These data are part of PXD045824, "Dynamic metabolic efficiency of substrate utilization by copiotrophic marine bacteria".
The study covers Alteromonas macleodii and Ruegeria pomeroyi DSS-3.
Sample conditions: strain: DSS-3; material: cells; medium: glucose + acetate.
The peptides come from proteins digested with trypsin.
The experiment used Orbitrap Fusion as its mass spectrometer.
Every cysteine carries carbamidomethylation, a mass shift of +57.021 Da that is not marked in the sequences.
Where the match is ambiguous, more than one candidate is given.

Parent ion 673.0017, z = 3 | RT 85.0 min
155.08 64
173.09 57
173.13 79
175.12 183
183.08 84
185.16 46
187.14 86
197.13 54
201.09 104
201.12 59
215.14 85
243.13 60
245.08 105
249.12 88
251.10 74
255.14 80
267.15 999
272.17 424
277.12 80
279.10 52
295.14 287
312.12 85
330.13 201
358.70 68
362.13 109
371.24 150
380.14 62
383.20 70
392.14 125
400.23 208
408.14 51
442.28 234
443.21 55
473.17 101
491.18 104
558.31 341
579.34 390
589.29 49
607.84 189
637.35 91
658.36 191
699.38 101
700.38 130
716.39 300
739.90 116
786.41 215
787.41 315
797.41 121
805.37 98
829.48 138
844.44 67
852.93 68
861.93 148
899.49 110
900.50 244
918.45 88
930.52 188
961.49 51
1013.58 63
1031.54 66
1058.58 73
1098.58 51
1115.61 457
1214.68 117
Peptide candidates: {"FFEDYTVGQTLHHAVPR": "almost certain, 99%"}
Modified residues: none
Chemical formula: C93H133N25O26
Monoisotopic mass: 2015.9854 Da
Mass error: -1.0 ppm
Explained intensity: 69%
Bonds covered: 15 of 16
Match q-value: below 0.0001
Protein match: Uncharacterized protein (SPO0355, Q5LXD5)
Protein's organism: Ruegeria pomeroyi
Neutral mass: 2015.983 Da
Marked peaks: int. TV-CO (173.13); y1 (175.12); int. TL-CO (187.14); int. VP (197.13); int. TV (201.12); int. TL (215.14); int. ED (245.08); int. FE-CO (249.12); int. DY-CO (251.10); y2-NH3 (255.14); a2 (267.15); y2 (272.17); int. FE (277.12); int. DY (279.10); b2 (295.14); y6^2+ (358.70); int. DYT-H2O (362.13); y3 (371.24); int. DYT (380.14); int. FED (392.14); int. EDY (408.14); y4 (442.28); y10^2+ (558.31); y5 (579.34); y11^2+ (607.84); y12^2+ (658.36); y6 (716.39); y13^2+ (739.90); y14^2+ (797.41); y7 (829.48); y15-H2O^2+ (852.93); y15^2+ (861.93); y8 (930.52); y9 (1058.58); y10-NH3 (1098.58); y10 (1115.61); y11 (1214.68)